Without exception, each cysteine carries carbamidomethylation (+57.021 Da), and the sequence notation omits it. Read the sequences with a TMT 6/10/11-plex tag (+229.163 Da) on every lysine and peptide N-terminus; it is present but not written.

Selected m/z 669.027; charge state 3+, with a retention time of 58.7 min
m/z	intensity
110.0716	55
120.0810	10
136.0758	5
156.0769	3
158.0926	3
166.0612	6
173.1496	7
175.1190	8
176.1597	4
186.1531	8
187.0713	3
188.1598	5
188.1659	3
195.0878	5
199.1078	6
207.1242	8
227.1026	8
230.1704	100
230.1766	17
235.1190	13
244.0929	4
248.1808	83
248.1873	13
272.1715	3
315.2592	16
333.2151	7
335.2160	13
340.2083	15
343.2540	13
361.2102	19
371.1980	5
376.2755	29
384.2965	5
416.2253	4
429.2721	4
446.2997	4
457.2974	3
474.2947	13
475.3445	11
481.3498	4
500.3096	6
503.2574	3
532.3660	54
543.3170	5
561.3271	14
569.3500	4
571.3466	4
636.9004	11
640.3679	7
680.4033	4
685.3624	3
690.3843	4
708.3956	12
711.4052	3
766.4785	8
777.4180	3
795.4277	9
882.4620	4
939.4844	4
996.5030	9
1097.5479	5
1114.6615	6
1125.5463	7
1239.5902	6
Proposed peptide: MISFSSGGENPHGVK
Certainty: secure
Share of listed intensity explained: 60%
Bond coverage: 14 of 14
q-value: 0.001
Species: Homo sapiens
Fragment annotation: {"110.07": "imm(H)", "120.08": "imm(F)", "187.07": "int. GE", "195.09": "int. HG", "207.12": "int. PH-CO", "230.17": "whole tag", "235.12": "int. PH", "244.09": "int. EN", "333.22": "a1", "335.22": "y4++", "361.21": "b1", "376.28": "y1", "446.30": "a2", "474.29": "b2", "475.34": "y2", "532.37": "y3", "543.32": "b3-H2O", "561.33": "b3", "680.40": "a4", "690.38": "b4-H2O", "708.40": "b4", "766.48": "y5", "777.42": "b5-H2O", "795.43": "b5", "882.46": "b6", "939.48": "b7", "996.50": "b8", "1097.55": "a9", "1125.55": "b9", "1239.59": "b10"}

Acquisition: Sampled organism(s): Homo sapiens. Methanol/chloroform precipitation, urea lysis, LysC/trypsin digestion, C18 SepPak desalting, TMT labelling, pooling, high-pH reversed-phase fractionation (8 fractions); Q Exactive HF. The sample: run type: fraction series; material: cells; fraction: 8. Enzyme: trypsin. Instrument: Q Exactive HF; fragmentation: HCD.